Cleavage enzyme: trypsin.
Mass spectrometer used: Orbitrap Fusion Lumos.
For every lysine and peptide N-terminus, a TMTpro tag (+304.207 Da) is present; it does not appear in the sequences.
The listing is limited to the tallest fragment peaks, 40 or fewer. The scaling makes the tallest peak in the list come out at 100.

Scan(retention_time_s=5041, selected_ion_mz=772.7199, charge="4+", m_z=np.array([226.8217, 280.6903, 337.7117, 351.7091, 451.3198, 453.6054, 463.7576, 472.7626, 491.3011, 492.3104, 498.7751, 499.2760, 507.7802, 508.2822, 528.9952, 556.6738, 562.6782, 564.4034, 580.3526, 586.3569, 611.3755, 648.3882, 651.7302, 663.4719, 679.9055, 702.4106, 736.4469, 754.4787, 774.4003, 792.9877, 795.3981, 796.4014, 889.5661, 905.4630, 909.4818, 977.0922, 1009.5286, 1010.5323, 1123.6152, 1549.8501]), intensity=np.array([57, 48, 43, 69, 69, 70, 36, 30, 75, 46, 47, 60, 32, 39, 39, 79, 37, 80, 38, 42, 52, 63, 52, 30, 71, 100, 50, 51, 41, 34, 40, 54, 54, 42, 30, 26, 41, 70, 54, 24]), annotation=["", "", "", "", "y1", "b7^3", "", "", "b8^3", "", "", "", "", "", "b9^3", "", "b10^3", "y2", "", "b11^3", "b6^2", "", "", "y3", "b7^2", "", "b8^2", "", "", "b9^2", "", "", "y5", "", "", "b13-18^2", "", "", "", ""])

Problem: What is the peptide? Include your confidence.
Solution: VKVNGDHLITALTIDPEVLK
Estimated probability: 99%
Alternatives: none found

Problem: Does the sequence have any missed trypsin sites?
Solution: 1, C-terminal to K2.